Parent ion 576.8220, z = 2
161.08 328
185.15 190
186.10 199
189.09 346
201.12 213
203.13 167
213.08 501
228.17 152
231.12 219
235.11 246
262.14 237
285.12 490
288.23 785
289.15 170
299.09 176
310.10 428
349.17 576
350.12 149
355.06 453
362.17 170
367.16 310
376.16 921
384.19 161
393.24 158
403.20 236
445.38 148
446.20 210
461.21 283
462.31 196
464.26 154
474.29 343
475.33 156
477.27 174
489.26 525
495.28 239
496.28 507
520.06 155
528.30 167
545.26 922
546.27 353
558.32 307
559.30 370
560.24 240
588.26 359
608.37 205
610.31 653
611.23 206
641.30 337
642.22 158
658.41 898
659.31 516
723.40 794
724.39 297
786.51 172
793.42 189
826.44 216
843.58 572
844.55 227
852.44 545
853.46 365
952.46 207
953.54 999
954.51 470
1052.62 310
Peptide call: (pyro)-QVVGQLAADIR
Confidence: very strong
PTMs: cyclisation to pyroglutamate on the N-terminus | Calculated monoisotopic mass: 1151.6299 Da | Precursor mass error: -0.4 ppm | Cleavages seen: 7 of 10 | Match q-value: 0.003 | Measured neutral mass: 1151.629 Da | Residues whose order the peaks leave open: Q1-V3, I10-R11
Identified fragments:
161.08 328 none
185.15 190 none
186.10 199 none
189.09 346 none
201.12 213 none
203.13 167 none
213.08 501 none
228.17 152 none
231.12 219 none
235.11 246 none
262.14 237 none
285.12 490 none
288.23 785 y2
289.15 170 none
299.09 176 none
310.10 428 b3
349.17 576 b4-18
350.12 149 none
355.06 453 none
362.17 170 none
367.16 310 b4
376.16 921 none
384.19 161 none
393.24 158 none
403.20 236 y3
445.38 148 none
446.20 210 none
461.21 283 none
462.31 196 none
464.26 154 none
474.29 343 y4
475.33 156 none
477.27 174 b5-18
489.26 525 none
495.28 239 b5
496.28 507 none
520.06 155 none
528.30 167 y5-17
545.26 922 y5
546.27 353 y5 iso1
558.32 307 none
559.30 370 none
560.24 240 none
588.26 359 none
608.37 205 b6
610.31 653 none
611.23 206 none
641.30 337 none
642.22 158 none
658.41 898 y6
659.31 516 none
723.40 794 none
724.39 297 none
786.51 172 y7
793.42 189 none
826.44 216 y8-17
843.58 572 y8
844.55 227 y8 iso1
852.44 545 none
853.46 365 none
952.46 207 none
953.54 999 none
954.51 470 none
1052.62 310 none

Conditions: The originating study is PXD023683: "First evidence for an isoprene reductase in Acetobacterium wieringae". Sample details: organism: enrichment culture (Acetobacterium wieringae and Comamonas sp.); material: cells; medium: H2/bicarbonate minimal medium; treatment: no isoprene; time: 10 days. Peptides were generated by digestion with trypsin. Measured on Orbitrap Fusion Lumos (HCD). Fragment m/z values are accurate only to about 0.5.